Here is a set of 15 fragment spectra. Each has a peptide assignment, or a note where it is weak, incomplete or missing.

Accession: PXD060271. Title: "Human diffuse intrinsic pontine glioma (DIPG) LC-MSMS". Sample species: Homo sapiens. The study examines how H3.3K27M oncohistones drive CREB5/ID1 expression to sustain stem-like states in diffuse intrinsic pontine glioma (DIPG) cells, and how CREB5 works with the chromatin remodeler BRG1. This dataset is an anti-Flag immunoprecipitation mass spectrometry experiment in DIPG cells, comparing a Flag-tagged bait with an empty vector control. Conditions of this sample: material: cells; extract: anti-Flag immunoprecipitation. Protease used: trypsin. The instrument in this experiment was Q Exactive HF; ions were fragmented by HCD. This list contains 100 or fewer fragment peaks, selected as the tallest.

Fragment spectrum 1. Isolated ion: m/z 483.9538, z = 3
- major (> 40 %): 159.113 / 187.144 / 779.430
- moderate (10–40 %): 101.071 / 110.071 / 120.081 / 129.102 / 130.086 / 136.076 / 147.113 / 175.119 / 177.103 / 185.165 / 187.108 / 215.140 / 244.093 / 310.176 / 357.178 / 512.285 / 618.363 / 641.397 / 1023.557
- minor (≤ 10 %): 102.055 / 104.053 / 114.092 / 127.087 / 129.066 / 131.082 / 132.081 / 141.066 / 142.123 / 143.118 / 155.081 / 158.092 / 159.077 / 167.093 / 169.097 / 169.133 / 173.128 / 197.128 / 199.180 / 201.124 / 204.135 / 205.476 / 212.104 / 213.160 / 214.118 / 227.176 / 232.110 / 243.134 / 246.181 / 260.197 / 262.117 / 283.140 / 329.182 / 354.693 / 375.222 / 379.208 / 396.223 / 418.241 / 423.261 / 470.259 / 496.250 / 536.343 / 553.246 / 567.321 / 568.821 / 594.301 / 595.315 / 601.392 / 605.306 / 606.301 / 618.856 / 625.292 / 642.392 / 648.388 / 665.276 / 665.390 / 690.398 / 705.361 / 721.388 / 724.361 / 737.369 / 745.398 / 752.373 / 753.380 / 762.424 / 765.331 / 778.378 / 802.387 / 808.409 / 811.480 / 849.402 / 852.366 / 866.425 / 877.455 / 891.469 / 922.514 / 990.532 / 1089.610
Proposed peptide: unassigned

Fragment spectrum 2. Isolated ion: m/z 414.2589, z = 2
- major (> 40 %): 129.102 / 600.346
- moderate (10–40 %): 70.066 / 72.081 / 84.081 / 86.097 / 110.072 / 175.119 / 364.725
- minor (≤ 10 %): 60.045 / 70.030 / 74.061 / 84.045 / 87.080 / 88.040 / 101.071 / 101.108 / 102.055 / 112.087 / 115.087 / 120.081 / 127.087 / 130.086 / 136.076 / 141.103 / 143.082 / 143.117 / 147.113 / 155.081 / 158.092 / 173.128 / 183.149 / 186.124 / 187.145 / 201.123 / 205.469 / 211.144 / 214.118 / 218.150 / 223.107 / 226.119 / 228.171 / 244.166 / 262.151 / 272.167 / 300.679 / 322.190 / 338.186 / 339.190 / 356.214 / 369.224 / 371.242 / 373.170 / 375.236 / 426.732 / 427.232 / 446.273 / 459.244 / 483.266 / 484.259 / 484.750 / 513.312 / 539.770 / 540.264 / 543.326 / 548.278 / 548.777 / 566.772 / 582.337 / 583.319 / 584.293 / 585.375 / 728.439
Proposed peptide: VKGPALSR
ID confidence: confident, 98%
Monoisotopic mass: 826.5025 Da; Precursor error: +0.9 ppm; Source protein: Gamma-interferon-inducible protein 16 (IFI16, Q16666); Residues whose order the peaks leave open: none
Peaks accounted for: y6 600.346; y7^2+ 364.725; imm K-NH3 84.081; imm P 70.066; imm V 72.081; imm L/I 86.097; y1 175.119; y5 543.326; b2 228.171; imm S 60.045; y7-NH3^2+ 356.214; y5^2+ 272.167; y6-NH3 583.319; y1-NH3 158.092; imm R-NH3 112.087; y7 728.439; internal GPA 226.119; b2-NH3 211.144; internal GP-CO 127.087; y3 375.236; internal LS-CO 173.128; y4 446.273; internal KG 186.124; internal GP 155.081; y6-H2O 582.337; y6^2+ 300.679; internal LS 201.123; y2 262.151; imm K 101.108

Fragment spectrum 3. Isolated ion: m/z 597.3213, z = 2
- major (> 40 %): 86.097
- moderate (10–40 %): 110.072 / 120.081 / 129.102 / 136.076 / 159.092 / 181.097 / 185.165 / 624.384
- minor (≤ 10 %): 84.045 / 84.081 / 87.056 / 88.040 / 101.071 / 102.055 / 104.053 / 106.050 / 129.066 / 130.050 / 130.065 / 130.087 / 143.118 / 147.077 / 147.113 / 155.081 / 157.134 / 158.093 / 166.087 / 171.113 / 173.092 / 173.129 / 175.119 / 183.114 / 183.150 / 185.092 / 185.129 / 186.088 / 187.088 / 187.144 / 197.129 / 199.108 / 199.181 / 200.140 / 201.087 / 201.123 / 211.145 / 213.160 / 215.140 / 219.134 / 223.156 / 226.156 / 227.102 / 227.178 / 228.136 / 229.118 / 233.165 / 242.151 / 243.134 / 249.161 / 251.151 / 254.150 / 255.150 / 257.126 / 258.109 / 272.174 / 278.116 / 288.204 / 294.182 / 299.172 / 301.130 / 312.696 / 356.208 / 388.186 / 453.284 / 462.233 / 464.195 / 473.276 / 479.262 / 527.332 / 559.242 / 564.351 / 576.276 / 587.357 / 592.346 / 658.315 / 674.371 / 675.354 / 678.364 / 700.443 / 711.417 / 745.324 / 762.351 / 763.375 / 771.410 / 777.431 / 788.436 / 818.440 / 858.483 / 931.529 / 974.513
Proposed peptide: no confident match

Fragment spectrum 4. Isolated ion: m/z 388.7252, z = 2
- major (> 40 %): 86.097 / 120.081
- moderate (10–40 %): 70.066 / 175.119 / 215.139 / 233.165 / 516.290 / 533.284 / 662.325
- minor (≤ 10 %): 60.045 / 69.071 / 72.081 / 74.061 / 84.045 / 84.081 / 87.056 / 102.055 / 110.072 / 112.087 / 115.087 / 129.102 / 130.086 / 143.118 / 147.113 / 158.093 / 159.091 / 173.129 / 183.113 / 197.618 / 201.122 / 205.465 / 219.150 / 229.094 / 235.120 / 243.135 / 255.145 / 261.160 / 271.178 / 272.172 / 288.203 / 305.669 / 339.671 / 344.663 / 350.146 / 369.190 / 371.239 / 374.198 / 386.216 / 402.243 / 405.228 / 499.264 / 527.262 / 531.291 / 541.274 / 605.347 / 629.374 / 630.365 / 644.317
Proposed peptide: unknown

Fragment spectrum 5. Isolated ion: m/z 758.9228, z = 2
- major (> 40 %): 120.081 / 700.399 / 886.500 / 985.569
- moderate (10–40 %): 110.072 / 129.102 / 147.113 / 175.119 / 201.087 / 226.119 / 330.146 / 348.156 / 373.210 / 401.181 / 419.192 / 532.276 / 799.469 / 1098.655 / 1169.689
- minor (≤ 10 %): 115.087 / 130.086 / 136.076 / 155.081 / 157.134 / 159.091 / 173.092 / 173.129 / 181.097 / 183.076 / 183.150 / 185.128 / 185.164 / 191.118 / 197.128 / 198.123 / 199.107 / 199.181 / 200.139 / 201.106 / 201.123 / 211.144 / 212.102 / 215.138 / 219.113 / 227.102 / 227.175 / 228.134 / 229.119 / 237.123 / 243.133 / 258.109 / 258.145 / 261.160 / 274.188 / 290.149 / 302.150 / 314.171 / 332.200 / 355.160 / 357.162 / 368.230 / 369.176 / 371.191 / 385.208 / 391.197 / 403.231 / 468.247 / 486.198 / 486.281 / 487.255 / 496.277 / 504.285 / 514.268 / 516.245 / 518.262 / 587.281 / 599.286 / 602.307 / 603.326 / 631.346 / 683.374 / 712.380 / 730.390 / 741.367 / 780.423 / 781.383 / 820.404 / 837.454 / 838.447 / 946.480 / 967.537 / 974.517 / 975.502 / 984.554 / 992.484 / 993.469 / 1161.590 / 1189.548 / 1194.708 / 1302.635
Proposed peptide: EAFAIVSVPLSEVR
ID confidence: fairly confident, 90%
Other contenders: EAFAIVSVPVSEIR, doubtful, 5%
Another sequence also explains some of the peaks.
Monoisotopic mass: 1515.8297 Da; Precursor error: +0.9 ppm; Source protein: Inositol 1,4,5-trisphosphate-gated calcium channel ITPR2 (ITPR2, Q14571); Residues whose order the peaks leave open: E1-A2, P9-S11
Peaks accounted for for the leading candidate: y9 985.569; y8 886.500; y6 700.399; imm F 120.081; y10 1098.655; b4 419.192; b3 348.156; y11 1169.689; y7 799.469; b2 201.087; b3-H2O 330.146; b4-H2O 401.181; y1 175.119; b5 532.276; y2 274.188; internal AF 219.113; a5 504.285; y6-NH3 683.374; internal FAI 332.200; b5-H2O 514.268; internal AFA 290.149; internal LS 201.123; internal LS-CO 173.129; a4 391.197; internal AI 185.128; a2 173.092; internal AI-CO 157.134; y3 403.231; internal VP 197.128; internal AF-CO 191.118; b2-H2O 183.076; internal PL 211.144; internal PL-CO 183.150; internal EV 229.119; b6 631.346

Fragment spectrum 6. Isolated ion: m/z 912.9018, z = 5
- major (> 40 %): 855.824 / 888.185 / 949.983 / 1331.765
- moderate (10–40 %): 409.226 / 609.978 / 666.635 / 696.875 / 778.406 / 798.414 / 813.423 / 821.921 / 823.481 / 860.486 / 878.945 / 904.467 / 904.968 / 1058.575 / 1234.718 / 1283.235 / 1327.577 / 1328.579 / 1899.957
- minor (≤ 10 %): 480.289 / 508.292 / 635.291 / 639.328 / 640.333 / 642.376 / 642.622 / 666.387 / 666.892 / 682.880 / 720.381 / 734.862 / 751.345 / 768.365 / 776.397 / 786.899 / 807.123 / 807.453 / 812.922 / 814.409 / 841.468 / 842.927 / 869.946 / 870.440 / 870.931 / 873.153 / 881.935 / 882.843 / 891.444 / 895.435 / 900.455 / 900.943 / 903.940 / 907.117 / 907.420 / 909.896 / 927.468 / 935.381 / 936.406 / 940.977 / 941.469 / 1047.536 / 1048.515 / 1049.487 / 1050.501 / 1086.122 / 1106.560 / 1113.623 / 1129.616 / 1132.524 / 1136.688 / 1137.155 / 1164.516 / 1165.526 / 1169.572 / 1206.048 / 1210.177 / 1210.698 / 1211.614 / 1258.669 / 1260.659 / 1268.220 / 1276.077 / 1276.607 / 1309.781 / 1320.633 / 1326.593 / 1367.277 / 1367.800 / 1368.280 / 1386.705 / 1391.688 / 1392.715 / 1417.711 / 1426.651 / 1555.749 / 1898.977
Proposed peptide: none found

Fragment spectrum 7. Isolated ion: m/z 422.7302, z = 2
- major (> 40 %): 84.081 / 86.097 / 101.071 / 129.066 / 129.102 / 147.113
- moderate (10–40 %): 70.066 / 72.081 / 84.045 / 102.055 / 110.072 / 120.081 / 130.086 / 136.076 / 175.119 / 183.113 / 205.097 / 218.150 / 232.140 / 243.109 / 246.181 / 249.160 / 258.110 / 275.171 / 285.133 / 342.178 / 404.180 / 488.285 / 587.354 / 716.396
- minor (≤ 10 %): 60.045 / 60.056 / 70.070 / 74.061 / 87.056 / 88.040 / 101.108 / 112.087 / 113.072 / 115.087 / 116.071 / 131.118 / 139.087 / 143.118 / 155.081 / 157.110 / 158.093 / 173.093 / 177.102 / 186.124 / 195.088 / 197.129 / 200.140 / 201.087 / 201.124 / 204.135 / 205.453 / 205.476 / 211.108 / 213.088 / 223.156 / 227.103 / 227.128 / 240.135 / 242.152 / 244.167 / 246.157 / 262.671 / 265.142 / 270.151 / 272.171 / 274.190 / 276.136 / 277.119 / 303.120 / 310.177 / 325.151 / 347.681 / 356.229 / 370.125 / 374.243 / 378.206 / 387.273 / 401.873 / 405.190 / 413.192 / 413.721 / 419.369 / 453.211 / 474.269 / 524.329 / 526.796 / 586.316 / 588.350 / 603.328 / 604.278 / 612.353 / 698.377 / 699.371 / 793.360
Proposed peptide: GAEVNQVK
ID confidence: fairly confident, 95%
Monoisotopic mass: 843.4450 Da; Precursor error: +1.0 ppm; Source protein: Unconventional myosin-Ib (MYO1B, O43795); Residues whose order the peaks leave open: G1-A2
Peaks accounted for: y1-H2O 129.102; y1 147.113; a2 101.071; b2 129.066; imm K-NH3 84.081; imm E 102.055; y1-NH3 130.086; y5 587.354; imm V 72.081; y4 488.285; y6 716.396; internal VNQ 342.178; y2 246.181; imm E-H2O 84.045; b3 258.110; b5-H2O 453.211; imm K 101.108; y3 374.243; imm N 87.056; y6-NH3 699.371; y3-H2O 356.229

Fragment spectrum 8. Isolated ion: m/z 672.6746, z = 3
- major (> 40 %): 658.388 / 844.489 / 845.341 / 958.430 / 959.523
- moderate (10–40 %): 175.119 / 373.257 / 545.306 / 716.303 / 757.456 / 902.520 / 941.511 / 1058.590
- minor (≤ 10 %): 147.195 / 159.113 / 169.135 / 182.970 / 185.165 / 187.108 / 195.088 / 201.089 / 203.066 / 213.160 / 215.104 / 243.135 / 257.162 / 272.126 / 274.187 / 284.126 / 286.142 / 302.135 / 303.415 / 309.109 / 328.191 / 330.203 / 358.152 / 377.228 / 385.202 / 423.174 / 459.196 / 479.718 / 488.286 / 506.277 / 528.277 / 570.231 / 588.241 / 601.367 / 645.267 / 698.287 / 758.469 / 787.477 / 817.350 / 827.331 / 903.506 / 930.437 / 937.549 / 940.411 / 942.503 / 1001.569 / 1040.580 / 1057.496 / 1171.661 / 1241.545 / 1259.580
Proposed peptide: unassigned

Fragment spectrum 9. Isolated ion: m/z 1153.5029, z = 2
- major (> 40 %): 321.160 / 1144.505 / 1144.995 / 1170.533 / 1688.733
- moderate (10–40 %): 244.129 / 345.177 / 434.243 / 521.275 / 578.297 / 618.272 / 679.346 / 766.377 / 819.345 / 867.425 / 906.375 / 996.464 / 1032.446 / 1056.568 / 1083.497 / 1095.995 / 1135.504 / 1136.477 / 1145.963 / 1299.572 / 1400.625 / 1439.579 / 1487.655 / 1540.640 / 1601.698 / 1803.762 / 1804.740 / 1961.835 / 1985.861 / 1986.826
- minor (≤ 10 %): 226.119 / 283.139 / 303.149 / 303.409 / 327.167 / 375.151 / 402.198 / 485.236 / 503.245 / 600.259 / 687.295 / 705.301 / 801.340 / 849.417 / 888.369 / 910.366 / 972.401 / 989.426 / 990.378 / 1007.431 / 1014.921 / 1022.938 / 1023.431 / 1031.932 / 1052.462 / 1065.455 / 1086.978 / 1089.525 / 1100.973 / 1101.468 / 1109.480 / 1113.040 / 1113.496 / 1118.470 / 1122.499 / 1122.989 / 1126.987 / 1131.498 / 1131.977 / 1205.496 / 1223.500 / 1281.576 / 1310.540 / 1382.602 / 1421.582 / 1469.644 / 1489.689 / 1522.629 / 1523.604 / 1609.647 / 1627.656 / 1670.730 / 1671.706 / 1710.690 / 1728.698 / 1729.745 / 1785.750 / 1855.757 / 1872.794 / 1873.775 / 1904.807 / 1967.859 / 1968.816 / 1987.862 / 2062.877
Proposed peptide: unidentified

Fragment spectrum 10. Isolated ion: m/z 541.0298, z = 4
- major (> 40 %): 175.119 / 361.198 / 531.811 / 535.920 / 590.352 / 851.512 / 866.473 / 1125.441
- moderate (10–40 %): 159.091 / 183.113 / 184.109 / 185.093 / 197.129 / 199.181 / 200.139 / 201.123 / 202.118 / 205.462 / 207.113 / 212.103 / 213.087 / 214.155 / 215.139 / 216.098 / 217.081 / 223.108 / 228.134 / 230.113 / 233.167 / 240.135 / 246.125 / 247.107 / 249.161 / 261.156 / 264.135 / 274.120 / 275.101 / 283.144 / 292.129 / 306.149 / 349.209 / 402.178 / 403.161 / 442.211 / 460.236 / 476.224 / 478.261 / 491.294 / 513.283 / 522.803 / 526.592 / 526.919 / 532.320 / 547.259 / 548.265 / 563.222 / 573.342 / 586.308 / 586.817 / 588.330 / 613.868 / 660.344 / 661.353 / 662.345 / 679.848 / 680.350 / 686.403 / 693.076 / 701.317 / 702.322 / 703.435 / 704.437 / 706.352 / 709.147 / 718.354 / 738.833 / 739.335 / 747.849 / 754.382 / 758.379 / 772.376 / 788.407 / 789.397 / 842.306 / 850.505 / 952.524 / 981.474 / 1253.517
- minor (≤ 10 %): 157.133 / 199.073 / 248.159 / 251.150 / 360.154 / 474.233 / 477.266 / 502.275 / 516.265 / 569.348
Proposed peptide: no reliable match

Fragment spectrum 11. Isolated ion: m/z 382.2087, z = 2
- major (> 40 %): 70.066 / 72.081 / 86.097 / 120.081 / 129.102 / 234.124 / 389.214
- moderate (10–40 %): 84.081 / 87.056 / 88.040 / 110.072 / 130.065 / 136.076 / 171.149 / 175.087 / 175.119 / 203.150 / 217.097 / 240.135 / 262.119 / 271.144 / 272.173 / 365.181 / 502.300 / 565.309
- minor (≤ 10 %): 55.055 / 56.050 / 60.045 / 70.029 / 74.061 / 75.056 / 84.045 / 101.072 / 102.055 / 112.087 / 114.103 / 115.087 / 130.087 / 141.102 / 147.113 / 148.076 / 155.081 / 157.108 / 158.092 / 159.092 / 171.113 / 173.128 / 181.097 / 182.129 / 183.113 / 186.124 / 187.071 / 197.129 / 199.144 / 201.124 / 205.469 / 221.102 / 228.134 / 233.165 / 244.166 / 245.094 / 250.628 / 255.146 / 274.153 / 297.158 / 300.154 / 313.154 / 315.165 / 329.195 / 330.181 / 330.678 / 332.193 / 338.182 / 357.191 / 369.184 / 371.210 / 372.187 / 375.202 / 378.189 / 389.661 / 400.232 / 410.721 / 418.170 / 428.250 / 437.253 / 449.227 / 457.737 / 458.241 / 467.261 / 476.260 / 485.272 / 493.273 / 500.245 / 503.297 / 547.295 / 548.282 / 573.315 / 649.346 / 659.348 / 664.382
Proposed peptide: unidentified

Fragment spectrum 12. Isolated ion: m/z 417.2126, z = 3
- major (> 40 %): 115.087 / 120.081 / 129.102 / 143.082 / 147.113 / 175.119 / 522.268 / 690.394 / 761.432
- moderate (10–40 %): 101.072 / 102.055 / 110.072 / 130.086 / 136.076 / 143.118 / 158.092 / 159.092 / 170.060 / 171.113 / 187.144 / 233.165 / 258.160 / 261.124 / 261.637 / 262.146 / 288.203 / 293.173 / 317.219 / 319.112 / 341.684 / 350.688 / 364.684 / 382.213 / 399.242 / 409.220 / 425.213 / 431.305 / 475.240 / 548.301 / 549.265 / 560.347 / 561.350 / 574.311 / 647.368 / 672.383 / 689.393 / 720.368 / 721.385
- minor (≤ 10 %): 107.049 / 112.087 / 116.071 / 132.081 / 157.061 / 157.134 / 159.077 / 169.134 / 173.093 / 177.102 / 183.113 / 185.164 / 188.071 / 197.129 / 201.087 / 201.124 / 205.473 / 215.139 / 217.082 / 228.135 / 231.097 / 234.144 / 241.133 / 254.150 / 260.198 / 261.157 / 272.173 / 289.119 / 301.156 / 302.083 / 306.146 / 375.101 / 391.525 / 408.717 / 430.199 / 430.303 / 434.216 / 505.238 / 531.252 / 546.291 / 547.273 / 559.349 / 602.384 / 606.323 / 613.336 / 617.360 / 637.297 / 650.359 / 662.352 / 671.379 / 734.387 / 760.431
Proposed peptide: GLNSDQLSM(+15.99)LR
ID confidence: tentative, 55%
Peaks accounted for: y4 522.268; y1 175.119; y4^2+ 261.637; a2 143.118; imm Q 101.072; y2 288.203; y1-NH3 158.092; y6^2+ 382.213; b2 171.113; imm R-NH3 112.087; y4-NH3 505.238; y9-H2O^2+ 531.252

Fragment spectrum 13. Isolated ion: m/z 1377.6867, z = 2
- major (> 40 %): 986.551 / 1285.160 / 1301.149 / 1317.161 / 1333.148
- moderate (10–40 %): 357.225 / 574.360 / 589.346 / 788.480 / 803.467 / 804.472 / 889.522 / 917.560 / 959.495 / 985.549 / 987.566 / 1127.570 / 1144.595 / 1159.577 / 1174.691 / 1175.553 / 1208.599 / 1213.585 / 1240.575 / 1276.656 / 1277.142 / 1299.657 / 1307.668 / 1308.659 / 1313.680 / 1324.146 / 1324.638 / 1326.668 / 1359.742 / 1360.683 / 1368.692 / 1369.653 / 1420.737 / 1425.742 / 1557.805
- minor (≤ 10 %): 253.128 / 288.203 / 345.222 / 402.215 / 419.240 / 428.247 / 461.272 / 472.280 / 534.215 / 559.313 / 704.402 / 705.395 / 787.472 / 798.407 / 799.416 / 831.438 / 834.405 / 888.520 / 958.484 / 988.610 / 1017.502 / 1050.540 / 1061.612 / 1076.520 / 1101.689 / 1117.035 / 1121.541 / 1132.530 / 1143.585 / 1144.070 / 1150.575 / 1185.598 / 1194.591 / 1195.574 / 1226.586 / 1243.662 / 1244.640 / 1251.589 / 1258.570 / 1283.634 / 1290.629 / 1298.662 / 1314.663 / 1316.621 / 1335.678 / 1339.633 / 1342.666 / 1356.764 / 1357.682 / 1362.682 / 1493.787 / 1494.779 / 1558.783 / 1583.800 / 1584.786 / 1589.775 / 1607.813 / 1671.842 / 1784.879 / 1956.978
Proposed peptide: HLEIFHTEFQNLLDADKNEDLGR
ID confidence: tentative, 60%
Peaks accounted for: parent-H2O^2+ 1368.692; y7 831.438; y9 1017.502; y10 1132.530; b22^2+ 1290.629

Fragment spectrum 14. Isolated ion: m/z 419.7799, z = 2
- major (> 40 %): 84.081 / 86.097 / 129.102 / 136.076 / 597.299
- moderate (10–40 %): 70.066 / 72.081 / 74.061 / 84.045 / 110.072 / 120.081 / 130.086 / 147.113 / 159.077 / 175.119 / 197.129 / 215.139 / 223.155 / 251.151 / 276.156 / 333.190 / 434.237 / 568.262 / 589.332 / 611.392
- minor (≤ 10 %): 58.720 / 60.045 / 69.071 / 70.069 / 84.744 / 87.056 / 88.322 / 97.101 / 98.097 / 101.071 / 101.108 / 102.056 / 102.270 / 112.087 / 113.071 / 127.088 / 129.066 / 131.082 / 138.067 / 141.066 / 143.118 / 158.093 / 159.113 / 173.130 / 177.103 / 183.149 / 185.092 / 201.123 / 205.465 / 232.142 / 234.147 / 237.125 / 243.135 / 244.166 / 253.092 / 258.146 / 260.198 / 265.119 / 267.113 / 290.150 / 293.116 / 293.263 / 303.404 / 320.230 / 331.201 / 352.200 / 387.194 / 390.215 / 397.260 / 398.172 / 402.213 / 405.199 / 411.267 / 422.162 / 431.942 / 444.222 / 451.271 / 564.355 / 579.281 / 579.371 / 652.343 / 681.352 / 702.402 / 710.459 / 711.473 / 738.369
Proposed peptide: KVTLHIK
ID confidence: tentative, 45%
Peaks accounted for: imm L/I 86.097; y1-H2O 129.102; imm K-NH3 84.081; imm T 74.061; imm H 110.072; imm V 72.081; y1 147.113; y5 611.392; y1-NH3 130.086; y6 710.459; internal TLH 352.200; parent-NH3^2+ 411.267; b5 579.371; y2 260.198; internal VTLH 451.271; y3 397.260; a1 101.108

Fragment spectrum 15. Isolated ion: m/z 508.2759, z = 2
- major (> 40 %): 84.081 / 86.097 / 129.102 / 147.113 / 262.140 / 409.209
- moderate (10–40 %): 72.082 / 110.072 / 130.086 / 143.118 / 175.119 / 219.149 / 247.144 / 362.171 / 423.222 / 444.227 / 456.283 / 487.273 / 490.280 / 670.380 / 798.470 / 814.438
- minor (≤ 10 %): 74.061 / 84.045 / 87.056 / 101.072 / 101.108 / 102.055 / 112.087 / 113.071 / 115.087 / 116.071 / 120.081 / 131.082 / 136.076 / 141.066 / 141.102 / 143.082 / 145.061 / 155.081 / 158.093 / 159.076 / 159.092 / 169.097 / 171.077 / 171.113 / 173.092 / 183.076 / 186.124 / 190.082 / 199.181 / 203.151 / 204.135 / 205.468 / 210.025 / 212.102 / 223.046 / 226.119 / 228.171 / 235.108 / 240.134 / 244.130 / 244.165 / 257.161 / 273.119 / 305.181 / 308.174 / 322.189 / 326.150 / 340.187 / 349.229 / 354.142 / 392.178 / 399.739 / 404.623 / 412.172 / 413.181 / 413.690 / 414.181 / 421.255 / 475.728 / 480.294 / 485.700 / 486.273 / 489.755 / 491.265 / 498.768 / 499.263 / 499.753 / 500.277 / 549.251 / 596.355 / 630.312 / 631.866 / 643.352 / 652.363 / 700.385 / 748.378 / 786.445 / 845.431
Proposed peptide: GLPAKEDTGK
ID confidence: leaning, 70%
Peaks accounted for: y1-H2O 129.102; y1 147.113; imm K-NH3 84.081; imm L/I 86.097; y8^2+ 423.222; y1-NH3 130.086; a2 143.118; imm E 102.055; imm E-H2O 84.045; imm T 74.061; y8 845.431; y7 748.378; y3 305.181; b2 171.113; y2 204.135; imm K 101.108; y2-H2O 186.124; y5 549.251